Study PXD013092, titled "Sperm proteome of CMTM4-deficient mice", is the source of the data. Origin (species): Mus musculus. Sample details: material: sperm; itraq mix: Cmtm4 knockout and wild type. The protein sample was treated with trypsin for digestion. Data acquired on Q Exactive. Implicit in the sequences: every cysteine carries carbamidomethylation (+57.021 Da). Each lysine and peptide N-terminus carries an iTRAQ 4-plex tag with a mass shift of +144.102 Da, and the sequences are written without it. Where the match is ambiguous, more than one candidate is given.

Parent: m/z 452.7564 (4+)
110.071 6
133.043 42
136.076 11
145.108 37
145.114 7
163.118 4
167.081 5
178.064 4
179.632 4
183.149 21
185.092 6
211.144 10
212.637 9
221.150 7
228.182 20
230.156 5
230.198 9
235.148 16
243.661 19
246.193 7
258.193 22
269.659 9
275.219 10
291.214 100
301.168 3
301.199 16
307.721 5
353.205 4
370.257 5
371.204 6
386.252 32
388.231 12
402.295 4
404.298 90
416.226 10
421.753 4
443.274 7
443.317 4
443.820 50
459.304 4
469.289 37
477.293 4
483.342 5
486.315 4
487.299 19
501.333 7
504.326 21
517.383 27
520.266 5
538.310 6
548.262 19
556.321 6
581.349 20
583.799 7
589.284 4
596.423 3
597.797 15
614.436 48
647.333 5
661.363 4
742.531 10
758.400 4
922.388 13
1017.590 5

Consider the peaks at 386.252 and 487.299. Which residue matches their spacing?
They sit 101.047 apart, and that matches threonine (T) (residue mass 101.048).

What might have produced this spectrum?
LQTCCDKPLLK (very strong)

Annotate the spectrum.
133.043: immonium C(cam) | 145.108: tag ion | 183.149: int. PL-CO | 211.144: int. PL | 230.198: a1 | 258.193: b1 | 291.214: y1 | 307.721: y4++ | 370.257: int. KP | 386.252: b2 | 388.231: int. DK | 404.298: y2 | 443.820: y5++ | 459.304: a3 | 469.289: b3-H2O | 483.342: int. KPL | 487.299: b3 | 501.333: y6++ | 517.383: y3 | 548.262: int. CDK | 581.349: y7++ | 589.284: b7-NH3++ | 596.423: y4-H2O | 597.797: b7++ | 614.436: y4 | 647.333: b4 | 661.363: y8++ | 922.388: b6